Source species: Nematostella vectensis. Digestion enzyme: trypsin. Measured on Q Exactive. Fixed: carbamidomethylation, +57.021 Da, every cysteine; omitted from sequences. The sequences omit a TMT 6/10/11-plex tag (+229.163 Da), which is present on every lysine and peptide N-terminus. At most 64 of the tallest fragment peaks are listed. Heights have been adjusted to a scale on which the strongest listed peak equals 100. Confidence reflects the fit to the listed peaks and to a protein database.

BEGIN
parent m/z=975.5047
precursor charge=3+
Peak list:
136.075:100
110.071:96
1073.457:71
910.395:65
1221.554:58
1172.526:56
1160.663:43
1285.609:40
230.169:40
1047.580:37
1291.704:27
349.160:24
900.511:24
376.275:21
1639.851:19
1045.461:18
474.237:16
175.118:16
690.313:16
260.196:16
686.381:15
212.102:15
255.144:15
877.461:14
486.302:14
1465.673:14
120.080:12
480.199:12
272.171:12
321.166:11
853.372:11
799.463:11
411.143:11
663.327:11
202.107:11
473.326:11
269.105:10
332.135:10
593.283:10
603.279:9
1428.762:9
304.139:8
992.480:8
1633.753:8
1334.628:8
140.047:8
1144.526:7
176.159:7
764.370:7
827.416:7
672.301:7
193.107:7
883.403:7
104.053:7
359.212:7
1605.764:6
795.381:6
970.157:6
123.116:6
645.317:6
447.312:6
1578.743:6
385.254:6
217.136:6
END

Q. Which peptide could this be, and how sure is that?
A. EDESYGYVLPNHMLFTIAETLPR, 0.90

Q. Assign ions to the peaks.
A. 175.118 -> y1+, 272.171 -> y2+, 385.254 -> y3+, 486.302 -> y4+, 686.381 -> y6+, 799.463 -> y7+, 900.511 -> y8+, 1047.580 -> y9+, 1160.663 -> y10+, 1291.704 -> y11+, 1428.762 -> y12+, 1639.851 -> y14+, 359.212 -> b1+, 474.237 -> b2+, 603.279 -> b3+, 690.313 -> b4+, 853.372 -> b5+, 910.395 -> b6+, 1073.457 -> b7+, 1172.526 -> b8+, 1285.609 -> b9+, 1633.753 -> b12+, 255.144 -> y2-NH3+, 672.301 -> b4-H2O+, 1045.461 -> a7+, 1144.526 -> a8+, 1605.764 -> a12+, 212.102 -> internal PN, 269.105 -> internal HM, 349.160 -> internal PNH, 480.199 -> internal PNHM, 593.283 -> internal PNHML, 104.053 -> immonium M, 110.071 -> immonium H, 120.080 -> immonium F, 136.075 -> immonium Y, 230.169 -> intact tag

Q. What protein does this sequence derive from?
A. Exosome complex component 10 (NEMVEDRAFT_v1g129645, A7SSB3), residues 486 to 508.

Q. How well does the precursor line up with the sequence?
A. Theoretical m/z = 975.4949, thus error = +10.0 ppm.

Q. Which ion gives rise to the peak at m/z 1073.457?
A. mz=1073.457; ion=b7+; description=the first 7 residues (EDESYGY), charge 1+